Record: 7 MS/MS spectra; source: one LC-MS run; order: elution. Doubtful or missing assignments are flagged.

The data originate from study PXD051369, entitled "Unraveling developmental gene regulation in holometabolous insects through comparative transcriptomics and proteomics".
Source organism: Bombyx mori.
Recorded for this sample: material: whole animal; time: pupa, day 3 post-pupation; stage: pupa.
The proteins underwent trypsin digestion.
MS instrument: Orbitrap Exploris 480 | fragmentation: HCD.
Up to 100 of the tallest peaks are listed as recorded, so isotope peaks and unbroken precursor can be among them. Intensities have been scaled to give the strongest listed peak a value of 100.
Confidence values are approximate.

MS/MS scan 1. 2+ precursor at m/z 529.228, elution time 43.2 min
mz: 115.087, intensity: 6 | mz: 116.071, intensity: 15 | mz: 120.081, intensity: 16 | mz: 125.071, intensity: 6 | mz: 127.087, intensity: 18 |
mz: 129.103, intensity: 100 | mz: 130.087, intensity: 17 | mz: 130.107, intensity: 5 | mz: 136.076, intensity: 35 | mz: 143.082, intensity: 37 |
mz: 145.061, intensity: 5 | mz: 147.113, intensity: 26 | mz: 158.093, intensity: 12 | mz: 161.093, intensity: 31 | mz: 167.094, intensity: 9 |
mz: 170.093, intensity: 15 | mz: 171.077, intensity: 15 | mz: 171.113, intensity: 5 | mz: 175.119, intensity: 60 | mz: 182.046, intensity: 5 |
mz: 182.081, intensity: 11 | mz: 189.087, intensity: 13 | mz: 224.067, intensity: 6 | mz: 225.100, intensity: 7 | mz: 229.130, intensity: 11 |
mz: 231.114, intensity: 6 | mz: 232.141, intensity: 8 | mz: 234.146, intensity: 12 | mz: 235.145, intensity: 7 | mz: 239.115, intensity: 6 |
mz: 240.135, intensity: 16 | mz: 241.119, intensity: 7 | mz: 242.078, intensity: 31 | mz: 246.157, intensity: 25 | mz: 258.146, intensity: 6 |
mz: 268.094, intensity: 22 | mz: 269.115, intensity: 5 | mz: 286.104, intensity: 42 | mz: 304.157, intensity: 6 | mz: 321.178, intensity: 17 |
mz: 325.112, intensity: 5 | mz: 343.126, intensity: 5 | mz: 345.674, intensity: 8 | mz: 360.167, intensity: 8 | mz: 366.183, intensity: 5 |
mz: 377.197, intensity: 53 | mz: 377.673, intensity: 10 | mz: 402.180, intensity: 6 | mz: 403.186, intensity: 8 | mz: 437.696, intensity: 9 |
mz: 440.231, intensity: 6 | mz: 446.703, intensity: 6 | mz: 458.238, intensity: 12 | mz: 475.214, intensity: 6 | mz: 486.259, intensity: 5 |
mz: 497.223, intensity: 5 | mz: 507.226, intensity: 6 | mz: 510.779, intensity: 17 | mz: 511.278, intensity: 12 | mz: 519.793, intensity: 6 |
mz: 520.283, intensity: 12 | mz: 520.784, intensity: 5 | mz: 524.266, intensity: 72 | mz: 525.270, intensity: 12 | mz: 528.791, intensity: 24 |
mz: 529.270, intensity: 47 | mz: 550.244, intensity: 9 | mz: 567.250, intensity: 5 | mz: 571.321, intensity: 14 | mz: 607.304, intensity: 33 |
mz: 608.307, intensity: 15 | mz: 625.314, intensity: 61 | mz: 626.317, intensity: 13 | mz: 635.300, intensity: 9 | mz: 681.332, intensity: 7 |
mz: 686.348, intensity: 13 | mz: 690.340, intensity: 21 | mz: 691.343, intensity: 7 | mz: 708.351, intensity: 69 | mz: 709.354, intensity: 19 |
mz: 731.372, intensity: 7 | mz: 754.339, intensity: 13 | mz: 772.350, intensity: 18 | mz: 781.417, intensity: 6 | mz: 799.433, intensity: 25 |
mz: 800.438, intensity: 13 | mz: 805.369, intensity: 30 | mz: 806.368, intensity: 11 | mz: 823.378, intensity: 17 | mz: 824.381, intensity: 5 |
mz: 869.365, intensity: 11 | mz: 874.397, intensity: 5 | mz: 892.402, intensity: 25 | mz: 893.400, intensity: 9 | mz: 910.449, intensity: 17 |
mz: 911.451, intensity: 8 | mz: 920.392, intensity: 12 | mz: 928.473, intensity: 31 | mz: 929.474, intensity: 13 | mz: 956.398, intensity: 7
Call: TSD(-h2o)M(ox)TFMAR (likely) or TS(-h2o)DM(ox)TFMAR (unlikely) or T(-h2o)SDM(ox)TFMAR (unlikely)
What each peak is (best match):
y1 175.119
y2 246.157
y3 377.197
y4 524.266
y5 625.314
y6 772.350
y7 869.365
y8 956.398
b2 189.087
b3 286.104
y1-NH3 158.093
y2-NH3 229.130
y3-NH3 360.167
y5-H2O 607.304
y5-H2O^2 304.157
y6-CH4SO 708.351
y6-H2O 754.339
y6-H2O^2 377.673
y7-CH4SO 805.369
y8-CH4SO 892.402
b2-H2O 171.077
b3-H2O 268.094
a2 161.093
F immonium 120.081
y4 iso1 525.270
y5-H2O iso1 608.307
y5 iso1 626.317
y6-CH4SO iso1 709.354
y7-CH4SO iso1 806.368
y8-CH4SO iso1 893.400

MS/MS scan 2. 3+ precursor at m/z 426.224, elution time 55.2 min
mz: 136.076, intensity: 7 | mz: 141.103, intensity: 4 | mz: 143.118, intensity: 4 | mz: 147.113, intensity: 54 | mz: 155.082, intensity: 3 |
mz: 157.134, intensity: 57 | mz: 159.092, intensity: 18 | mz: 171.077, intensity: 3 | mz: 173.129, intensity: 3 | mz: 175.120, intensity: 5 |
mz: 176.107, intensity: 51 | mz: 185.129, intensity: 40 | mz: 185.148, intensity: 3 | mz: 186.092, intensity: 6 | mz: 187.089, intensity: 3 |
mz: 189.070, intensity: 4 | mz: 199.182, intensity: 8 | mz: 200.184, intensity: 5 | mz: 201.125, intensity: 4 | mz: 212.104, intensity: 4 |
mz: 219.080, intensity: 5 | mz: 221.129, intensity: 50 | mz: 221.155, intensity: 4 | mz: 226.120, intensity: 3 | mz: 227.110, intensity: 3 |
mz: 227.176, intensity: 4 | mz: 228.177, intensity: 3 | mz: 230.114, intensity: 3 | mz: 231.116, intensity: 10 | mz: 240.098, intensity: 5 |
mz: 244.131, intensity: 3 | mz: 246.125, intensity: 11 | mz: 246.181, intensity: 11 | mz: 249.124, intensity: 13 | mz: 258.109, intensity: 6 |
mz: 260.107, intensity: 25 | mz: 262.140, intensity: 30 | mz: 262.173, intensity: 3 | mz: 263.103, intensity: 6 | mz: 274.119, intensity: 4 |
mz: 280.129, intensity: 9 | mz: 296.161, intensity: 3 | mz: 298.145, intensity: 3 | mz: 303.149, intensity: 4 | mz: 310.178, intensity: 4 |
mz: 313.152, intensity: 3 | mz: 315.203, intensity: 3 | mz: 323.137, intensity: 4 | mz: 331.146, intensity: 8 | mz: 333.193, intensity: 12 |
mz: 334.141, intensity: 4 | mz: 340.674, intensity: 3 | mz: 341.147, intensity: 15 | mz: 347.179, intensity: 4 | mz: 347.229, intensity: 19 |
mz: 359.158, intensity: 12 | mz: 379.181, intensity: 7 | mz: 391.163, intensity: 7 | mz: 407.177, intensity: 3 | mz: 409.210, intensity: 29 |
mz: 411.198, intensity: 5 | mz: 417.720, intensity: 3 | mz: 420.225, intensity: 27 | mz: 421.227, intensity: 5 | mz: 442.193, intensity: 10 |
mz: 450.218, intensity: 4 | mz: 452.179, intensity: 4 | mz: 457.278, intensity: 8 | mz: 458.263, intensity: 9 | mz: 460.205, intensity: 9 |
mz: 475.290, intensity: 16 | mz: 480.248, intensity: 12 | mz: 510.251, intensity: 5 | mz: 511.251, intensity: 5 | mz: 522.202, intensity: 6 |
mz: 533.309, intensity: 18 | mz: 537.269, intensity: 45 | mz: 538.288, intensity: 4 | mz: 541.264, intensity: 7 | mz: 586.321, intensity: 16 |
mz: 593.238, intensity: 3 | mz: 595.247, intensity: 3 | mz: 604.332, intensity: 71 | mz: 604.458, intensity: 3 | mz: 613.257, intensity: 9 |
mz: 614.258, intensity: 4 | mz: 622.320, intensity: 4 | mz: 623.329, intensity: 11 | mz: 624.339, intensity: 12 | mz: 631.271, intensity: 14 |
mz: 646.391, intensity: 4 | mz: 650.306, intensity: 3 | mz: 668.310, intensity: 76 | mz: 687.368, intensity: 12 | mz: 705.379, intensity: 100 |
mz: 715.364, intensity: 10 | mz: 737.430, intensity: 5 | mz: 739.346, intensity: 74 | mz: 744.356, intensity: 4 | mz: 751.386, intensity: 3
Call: EK(cam)NSDLISWK (unlikely)
What each peak is:
y1 147.113
y2 333.193
y3 420.225
y4 533.309
y5 646.391
b5 631.271
b6 744.356
b3-H2O 411.198
b5-H2O 613.257
W immonium 159.092
y3 iso1 421.227
b5-H2O iso1 614.258

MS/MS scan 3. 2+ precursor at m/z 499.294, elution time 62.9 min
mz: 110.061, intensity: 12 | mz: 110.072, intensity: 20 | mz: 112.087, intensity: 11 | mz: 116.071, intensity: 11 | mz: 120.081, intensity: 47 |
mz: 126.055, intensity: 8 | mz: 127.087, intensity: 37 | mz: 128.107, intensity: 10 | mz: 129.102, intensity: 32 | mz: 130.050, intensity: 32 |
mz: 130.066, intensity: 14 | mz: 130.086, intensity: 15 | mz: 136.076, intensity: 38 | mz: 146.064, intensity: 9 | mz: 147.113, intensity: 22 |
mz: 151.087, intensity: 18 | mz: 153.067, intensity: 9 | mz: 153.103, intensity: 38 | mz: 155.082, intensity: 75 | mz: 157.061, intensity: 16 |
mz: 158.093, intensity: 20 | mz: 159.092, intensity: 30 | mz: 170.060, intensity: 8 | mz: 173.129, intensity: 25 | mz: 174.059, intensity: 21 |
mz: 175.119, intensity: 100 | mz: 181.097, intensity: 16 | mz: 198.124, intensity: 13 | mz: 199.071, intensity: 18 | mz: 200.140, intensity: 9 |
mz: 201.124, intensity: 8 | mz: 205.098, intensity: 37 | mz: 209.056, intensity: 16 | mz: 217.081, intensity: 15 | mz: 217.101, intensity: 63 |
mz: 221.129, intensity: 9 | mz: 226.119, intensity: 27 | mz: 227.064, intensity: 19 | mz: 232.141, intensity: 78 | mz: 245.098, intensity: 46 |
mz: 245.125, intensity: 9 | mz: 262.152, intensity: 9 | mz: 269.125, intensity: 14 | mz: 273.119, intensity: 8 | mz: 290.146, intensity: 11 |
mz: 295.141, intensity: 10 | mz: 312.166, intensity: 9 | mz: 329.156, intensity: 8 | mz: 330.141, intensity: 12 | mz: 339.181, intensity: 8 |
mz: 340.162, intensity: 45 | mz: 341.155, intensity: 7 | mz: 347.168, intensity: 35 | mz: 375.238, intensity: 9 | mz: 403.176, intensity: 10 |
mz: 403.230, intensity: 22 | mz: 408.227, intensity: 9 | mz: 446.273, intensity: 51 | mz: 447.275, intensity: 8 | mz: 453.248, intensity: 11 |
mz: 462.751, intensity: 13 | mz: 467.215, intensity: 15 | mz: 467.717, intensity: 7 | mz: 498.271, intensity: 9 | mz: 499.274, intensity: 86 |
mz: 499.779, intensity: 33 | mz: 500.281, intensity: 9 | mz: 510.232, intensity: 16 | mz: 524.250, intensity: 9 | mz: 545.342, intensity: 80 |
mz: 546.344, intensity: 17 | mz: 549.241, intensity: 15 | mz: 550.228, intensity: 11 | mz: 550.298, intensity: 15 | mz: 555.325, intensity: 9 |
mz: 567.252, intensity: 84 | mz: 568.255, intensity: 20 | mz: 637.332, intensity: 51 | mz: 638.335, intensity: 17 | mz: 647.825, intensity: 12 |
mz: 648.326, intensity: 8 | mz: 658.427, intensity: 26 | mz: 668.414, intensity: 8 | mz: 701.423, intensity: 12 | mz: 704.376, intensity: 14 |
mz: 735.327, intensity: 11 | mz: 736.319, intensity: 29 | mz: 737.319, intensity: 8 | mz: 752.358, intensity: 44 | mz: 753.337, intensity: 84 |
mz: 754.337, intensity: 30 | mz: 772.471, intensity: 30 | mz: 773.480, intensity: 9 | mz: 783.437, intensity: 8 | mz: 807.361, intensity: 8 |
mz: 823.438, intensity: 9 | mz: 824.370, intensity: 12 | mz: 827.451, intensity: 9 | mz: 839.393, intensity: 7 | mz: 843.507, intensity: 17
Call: (+26)-AGANIVALSR (probable)
What each peak is:
y1 175.119
y2 262.152
y3 375.238
y4 446.273
y5 545.342
y6 658.427
y7 772.471
y8 843.507
b2 155.082
b3 226.119
b4 340.162
b5 453.248
y1-NH3 158.093
y2-NH3 245.125
a2 127.087
a3 198.124
a4 312.166
R-NH3 immonium 112.087
y4 iso1 447.275
y5 iso1 546.344
y7 iso1 773.480

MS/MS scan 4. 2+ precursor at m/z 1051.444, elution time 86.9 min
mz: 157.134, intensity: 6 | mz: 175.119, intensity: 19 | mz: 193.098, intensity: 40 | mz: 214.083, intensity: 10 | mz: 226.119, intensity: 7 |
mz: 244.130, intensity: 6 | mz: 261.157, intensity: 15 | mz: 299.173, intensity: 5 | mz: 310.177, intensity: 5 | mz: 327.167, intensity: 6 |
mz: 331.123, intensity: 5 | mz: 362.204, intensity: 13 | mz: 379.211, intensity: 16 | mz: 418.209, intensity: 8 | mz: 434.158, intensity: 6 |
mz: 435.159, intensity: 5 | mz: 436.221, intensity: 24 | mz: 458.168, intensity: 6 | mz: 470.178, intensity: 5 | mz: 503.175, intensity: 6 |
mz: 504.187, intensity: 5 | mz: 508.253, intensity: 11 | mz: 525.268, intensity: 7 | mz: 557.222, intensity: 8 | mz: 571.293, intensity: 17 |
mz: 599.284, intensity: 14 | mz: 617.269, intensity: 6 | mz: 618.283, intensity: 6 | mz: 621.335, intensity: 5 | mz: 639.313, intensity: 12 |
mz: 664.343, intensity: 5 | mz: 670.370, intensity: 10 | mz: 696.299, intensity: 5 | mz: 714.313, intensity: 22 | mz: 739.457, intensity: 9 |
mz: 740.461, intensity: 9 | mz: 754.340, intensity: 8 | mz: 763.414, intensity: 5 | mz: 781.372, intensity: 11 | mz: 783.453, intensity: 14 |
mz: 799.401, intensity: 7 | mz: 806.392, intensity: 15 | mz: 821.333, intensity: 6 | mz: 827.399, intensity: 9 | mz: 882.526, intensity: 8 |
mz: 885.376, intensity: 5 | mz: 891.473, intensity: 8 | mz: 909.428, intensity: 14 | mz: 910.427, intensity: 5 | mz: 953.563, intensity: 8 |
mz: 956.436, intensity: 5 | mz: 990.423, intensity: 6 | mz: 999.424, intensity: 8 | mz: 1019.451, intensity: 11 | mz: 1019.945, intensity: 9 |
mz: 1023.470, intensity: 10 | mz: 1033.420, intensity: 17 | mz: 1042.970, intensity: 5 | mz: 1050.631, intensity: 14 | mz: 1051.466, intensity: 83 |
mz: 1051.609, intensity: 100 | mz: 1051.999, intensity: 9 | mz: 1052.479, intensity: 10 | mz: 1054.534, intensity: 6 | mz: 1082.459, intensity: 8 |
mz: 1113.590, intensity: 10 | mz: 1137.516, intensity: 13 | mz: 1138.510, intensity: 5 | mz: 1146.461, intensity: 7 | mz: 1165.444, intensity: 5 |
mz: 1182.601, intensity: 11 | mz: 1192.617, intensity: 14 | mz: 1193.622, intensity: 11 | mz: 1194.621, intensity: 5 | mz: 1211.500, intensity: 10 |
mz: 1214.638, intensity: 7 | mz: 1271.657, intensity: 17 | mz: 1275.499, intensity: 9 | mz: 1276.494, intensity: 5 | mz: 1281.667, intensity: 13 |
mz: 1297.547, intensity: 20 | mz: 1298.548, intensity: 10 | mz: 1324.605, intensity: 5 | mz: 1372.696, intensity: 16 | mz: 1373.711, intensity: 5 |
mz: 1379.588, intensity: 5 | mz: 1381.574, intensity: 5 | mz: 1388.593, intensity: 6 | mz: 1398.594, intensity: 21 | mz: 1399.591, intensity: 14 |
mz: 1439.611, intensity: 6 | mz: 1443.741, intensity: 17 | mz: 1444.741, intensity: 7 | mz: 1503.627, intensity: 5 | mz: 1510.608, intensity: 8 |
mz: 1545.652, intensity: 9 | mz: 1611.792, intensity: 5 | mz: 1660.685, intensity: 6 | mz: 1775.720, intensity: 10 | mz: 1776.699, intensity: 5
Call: IGKDYDIEM(ox)NMDNYTNK with a sodium ion in place of a proton (+21.982 Da) (unlocalised) (probable)
What each peak is:
y2 261.157
y3 362.204
y4 525.268
y5 639.313
y6 754.340
y7 885.376
y8 999.424
y9 1146.461
y10 1275.499
y11 1388.593
y12 1503.627
b4 436.221
b5 599.284
b6 714.313
b7 827.399
b8 956.436
y2-NH3 244.130
y9-CH4SO 1082.459
y10-CH4SO 1211.500
y12-CH4SO 1439.611
b4-H2O 418.209
b6-H2O 696.299
b12-CH4SO 1399.591
a7 799.401
precursor-CH4SO^2 1019.451
precursor-CH4SO^2 iso1 1019.945
y10 iso1 1276.494

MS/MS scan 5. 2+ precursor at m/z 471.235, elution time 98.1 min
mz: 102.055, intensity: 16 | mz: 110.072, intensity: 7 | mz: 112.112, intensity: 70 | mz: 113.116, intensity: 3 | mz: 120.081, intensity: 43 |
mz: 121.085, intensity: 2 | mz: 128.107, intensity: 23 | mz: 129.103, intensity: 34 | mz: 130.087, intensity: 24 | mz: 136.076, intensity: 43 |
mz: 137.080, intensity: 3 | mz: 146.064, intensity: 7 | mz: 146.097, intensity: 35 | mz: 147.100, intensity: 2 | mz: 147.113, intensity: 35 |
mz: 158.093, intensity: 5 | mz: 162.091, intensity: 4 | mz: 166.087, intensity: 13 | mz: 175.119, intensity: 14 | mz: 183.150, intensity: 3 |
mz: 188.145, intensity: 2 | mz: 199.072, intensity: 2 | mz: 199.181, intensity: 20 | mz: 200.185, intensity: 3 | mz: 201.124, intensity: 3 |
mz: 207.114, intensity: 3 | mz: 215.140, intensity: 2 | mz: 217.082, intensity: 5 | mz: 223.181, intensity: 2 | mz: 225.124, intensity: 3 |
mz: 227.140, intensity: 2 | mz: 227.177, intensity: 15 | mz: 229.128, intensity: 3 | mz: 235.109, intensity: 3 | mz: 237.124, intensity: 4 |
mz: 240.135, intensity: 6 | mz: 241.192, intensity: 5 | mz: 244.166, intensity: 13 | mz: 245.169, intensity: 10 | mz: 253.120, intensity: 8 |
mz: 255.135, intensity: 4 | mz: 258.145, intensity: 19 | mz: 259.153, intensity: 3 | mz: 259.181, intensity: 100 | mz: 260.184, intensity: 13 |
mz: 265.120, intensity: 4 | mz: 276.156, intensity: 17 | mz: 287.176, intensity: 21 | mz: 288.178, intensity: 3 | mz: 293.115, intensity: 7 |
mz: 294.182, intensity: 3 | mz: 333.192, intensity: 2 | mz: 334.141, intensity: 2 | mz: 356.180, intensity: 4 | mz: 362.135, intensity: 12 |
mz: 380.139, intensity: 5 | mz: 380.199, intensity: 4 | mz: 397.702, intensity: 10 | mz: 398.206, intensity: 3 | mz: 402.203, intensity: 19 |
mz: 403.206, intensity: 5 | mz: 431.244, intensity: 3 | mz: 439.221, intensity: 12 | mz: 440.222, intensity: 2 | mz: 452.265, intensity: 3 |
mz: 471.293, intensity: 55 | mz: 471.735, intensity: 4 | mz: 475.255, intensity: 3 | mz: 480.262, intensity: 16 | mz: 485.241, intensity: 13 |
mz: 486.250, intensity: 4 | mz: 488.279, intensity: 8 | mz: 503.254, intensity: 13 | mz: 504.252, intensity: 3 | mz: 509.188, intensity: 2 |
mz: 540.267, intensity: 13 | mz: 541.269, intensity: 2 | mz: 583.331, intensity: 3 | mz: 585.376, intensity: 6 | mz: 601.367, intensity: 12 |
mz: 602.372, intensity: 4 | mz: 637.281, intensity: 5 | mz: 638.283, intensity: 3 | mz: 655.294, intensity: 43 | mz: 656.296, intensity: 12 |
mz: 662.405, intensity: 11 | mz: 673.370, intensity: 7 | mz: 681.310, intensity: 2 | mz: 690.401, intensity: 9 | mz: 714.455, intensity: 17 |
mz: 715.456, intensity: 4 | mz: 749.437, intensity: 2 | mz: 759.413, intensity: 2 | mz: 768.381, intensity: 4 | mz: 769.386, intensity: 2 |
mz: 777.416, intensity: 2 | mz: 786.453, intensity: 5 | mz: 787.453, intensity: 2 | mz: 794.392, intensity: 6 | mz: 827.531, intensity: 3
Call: (+26)-FLDTYEK (likely)
What each peak is:
y1 147.113
y2 276.156
y3 439.221
y4 540.267
y5 655.294
y6 768.381
b2 287.176
b3 402.203
b4 503.254
y1-H2O 129.103
y1-NH3 130.087
y2-H2O 258.145
y5-H2O 637.281
b4-H2O 485.241
a1 146.097
a2 259.181
a4 475.255
int. DT-H2O 199.072
int. DT 217.082
int. TY-CO 237.124
int. TY 265.120
int. YE 293.115
int. DTYE 509.188
E immonium 102.055
F immonium 120.081
Y immonium 136.076
F immonium iso1 121.085
Y immonium iso1 137.080
a1 iso1 147.100
a2 iso1 260.184
b2 iso1 288.178
b3 iso1 403.206
y3 iso1 440.222
y4 iso1 541.269
y5-H2O iso1 638.283
y5 iso1 656.296
y6 iso1 769.386

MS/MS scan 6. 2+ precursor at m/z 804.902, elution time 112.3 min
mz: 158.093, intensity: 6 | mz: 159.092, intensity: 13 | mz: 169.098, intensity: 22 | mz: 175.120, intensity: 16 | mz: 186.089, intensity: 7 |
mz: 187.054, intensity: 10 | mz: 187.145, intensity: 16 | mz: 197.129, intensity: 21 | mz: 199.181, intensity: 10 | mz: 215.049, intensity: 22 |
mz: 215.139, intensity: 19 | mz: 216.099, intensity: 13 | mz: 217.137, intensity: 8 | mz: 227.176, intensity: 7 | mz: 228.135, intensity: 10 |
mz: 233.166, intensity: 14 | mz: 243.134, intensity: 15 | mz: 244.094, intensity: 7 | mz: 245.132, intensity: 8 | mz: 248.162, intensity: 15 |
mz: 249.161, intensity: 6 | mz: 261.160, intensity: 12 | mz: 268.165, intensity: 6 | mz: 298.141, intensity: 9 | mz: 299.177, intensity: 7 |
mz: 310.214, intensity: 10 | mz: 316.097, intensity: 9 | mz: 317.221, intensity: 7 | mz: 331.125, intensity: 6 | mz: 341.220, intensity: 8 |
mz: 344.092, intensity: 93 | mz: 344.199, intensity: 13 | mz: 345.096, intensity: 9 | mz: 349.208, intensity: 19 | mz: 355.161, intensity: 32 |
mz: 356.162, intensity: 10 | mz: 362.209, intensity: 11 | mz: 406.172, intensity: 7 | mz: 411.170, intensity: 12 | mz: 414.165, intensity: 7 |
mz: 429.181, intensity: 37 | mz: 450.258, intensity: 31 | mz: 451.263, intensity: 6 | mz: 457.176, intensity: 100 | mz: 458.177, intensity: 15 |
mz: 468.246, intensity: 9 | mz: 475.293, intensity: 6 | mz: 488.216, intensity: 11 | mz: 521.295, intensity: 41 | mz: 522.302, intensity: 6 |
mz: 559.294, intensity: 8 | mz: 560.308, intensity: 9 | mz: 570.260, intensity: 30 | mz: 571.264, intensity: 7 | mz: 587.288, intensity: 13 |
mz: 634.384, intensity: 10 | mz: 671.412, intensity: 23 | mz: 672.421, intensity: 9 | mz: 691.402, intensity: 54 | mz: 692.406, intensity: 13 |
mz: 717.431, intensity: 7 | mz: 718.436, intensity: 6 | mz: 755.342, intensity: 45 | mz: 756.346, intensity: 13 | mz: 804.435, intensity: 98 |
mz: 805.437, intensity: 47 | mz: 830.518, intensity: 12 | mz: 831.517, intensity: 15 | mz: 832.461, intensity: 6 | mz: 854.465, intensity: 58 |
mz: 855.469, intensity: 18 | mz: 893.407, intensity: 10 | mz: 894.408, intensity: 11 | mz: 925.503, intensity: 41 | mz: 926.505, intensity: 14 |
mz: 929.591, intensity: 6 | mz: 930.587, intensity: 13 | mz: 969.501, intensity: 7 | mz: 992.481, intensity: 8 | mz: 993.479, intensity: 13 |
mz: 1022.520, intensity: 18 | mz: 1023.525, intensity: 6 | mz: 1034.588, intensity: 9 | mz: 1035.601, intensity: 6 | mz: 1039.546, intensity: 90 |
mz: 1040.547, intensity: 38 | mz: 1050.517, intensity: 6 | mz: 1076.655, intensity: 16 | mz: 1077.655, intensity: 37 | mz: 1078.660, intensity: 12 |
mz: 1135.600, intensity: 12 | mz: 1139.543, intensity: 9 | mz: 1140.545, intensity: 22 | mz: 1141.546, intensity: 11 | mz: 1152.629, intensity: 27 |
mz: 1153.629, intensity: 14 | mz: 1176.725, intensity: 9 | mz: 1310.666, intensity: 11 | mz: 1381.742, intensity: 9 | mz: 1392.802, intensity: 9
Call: C(pyrocam)AELLNAYGIATTTK (likely)
What each peak is:
y2 248.162
y3 349.208
y4 450.258
y5 521.295
y6 634.384
y7 691.402
y8 854.465
y9 925.503
y10 1039.546
y11 1152.629
b2 215.049
b3 344.092
b4 457.176
b5 570.260
b7 755.342
y10-NH3 1022.520
y11-NH3 1135.600
a2 187.054
a3 316.097
a4 429.181
int. NA-CO 158.093
int. NA 186.089
int. LL-CO 199.181
int. EL-CO 215.139
int. LL 227.176
int. LN 228.135
int. EL 243.134
int. LLN 341.220
int. NAYG 406.172
b3 iso1 345.096
y4 iso1 451.263
b4 iso1 458.177
y5 iso1 522.302
b5 iso1 571.264
y7 iso1 692.406
b7 iso1 756.346
y8 iso1 855.469
y9 iso1 926.505
y10-NH3 iso1 1023.525
y10 iso1 1040.547
y11 iso1 1153.629

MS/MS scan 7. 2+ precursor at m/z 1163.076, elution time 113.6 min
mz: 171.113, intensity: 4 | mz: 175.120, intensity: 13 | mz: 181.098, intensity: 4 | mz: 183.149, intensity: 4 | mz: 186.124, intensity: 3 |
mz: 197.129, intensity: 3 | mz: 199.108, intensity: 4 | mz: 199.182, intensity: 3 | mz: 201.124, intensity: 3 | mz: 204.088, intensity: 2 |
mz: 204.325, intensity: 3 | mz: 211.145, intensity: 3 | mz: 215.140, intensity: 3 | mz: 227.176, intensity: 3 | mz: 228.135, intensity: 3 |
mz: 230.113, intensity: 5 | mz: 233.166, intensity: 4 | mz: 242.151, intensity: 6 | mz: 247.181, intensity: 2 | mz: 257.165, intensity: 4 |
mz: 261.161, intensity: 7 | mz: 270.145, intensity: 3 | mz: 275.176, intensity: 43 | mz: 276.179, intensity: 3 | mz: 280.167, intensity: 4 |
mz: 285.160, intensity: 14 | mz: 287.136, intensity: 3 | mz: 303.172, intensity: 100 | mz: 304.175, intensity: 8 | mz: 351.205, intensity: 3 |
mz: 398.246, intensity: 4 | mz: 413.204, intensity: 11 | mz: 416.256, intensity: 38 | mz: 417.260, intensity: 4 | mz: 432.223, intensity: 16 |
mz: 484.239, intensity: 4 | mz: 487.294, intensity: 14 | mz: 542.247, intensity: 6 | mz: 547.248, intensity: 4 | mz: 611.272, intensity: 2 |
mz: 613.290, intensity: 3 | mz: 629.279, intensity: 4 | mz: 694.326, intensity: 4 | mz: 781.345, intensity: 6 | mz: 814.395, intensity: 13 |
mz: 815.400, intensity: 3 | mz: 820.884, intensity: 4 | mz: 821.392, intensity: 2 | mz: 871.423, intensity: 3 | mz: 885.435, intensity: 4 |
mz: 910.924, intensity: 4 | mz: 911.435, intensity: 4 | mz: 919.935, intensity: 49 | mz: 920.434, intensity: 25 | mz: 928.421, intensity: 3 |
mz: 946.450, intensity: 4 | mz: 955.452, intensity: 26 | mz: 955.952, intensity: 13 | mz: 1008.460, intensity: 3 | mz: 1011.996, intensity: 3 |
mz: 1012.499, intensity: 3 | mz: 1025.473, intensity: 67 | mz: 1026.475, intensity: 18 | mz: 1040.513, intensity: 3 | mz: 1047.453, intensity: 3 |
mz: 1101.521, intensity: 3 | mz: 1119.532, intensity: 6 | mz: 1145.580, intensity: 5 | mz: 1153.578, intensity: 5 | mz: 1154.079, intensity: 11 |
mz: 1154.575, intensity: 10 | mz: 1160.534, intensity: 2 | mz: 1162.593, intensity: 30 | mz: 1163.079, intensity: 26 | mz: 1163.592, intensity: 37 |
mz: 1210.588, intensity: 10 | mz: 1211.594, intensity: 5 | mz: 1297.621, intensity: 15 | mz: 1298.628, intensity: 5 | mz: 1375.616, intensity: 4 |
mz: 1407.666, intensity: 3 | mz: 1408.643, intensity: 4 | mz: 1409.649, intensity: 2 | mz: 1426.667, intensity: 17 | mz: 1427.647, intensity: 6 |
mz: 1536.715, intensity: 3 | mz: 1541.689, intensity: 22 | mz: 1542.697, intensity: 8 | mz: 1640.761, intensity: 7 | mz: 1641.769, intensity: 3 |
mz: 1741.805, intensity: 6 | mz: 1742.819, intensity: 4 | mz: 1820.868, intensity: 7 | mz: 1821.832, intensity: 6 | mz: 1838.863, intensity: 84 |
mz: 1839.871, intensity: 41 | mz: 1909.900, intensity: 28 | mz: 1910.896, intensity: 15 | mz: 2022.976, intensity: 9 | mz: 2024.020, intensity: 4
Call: (ac)-IFIAPTVDESGKPFSFDEQR (probable)
What each peak is:
y1 175.120
y3 432.223
y4 547.248
y6 781.345
y7 928.421
y8 1025.473
y9 1153.578
y10 1210.588
y11 1297.621
y12 1426.667
y13 1541.689
y14 1640.761
y14^2 820.884
y15 1741.805
y16 1838.863
y16^2 919.935
y17 1909.900
y17^2 955.452
b2 303.172
b3 416.256
b4 487.294
b18 2022.976
b18^2 1011.996
y12-H2O 1408.643
y16-H2O 1820.868
y16-NH3 1821.832
y16-H2O^2 910.924
y17-H2O^2 946.450
b2-H2O 285.160
b3-H2O 398.246
a2 275.176
precursor-H2O^2 1154.079
precursor^2 1163.079
int. PT-CO 171.113
int. PT-H2O 181.098
int. GK 186.124
int. PT 199.108
int. TV 201.124
int. FI-CO 233.166
int. FI 261.161
int. APT 270.145
int. PTVD 413.204
int. PTVDE 542.247
int. PTVDES 629.279
a2 iso1 276.179
b2 iso1 304.175
b3 iso1 417.260
y14^2 iso1 821.392
y16^2 iso1 920.434
y17^2 iso1 955.952
b18^2 iso1 1012.499
y8 iso1 1026.475
precursor-H2O^2 iso1 1154.575
y10 iso1 1211.594
y11 iso1 1298.628
y12-H2O iso1 1409.649
y13 iso1 1542.697
y14 iso1 1641.769
y15 iso1 1742.819
y16 iso1 1839.871
y17 iso1 1910.896